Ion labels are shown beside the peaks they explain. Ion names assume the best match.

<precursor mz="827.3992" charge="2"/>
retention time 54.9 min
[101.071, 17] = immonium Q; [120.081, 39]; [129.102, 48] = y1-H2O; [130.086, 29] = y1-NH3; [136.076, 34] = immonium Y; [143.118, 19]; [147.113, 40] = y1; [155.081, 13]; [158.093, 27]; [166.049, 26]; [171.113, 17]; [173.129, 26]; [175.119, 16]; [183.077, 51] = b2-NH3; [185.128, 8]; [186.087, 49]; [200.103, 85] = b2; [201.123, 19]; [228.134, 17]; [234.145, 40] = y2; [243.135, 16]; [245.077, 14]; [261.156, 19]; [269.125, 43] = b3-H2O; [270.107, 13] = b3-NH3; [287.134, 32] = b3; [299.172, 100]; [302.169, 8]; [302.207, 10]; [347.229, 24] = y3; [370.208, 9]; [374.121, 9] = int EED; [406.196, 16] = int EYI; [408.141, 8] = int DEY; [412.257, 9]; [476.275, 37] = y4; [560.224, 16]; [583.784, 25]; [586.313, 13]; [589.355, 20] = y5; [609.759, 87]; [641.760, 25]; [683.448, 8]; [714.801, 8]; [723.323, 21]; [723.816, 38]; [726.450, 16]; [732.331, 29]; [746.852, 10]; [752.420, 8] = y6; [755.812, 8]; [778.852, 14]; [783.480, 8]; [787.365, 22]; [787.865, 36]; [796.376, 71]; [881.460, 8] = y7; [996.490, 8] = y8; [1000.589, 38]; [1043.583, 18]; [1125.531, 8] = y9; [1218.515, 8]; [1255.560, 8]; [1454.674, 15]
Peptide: AQSLEEDEYIELSK (prob. 0.99)
PTMs: none
Mass error: +3.5 ppm
Share of listed intensity explained: 37%
Backbone bonds with an ion: 11 of 13
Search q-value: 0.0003
From protein: Photosystem I assembly protein Ycf3 (ycf3, A0T0D3)
Protein positions: 117-130
Precursor neutral mass: 1652.784 Da
Stretches of unproven order: A1-Q2, L4-E5

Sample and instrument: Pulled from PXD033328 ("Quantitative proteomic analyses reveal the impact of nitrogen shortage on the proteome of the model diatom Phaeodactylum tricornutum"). The sample is from Phaeodactylum tricornutum. Protease for the digest: trypsin. Peptides were fragmented with HCD and the spectra were recorded on Q Exactive HF.